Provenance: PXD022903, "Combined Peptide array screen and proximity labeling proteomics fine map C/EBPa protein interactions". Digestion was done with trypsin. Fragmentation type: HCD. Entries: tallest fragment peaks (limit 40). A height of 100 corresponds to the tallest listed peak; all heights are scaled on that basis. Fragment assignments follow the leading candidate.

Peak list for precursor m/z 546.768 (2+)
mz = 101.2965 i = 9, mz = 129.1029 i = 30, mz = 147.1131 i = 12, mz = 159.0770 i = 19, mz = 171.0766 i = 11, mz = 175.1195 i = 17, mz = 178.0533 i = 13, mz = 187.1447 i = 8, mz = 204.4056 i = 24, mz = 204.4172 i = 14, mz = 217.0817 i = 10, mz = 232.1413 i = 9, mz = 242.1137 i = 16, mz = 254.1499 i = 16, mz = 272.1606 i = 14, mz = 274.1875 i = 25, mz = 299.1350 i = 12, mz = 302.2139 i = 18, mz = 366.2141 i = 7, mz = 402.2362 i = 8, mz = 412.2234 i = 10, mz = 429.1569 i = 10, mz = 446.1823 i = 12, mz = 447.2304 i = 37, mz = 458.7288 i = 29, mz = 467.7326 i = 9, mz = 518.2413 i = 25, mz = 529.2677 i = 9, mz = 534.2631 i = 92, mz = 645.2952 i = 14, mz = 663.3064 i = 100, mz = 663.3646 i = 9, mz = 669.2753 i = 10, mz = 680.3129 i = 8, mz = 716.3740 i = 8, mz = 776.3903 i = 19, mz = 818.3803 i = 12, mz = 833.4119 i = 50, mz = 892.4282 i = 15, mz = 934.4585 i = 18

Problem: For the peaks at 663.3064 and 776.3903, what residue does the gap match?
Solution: A residue mass of 113.0841, that of leucine or isoleucine (L/I), matches the observed gap of 113.0839.

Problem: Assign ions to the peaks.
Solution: 175.1195 [y1 +R]; 232.1413 [y2 +G]; 447.2304 [y5 +GAS]; 534.2631 [y6 +S]; 663.3064 [y7 +E]; 776.3903 [y8 +L]; 833.4119 [y9 +G]; 934.4585 [y10 +T]; 467.7326 [y10^2]; 159.0770 [b2 +AS]; 645.2952 [y7-18]; 458.7288 [y10-18^2]; 242.1137 [b3-18]; 299.1350 [b4-18]; 412.2234 [b5-18]; 217.0817 [internal ES]; 254.1499 [internal TGL-18]; 272.1606 [internal TGL]

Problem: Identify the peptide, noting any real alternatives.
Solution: ASTGLESGASGR - 99%

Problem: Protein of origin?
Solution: Transcription factor Gibbin (AHDC1, Q5TGY3), residues 802 to 813.

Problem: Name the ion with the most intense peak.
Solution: The peak at m/z 663.3064 comes from y7, that is, the last 7 residues (ESGASGR), charge 1+.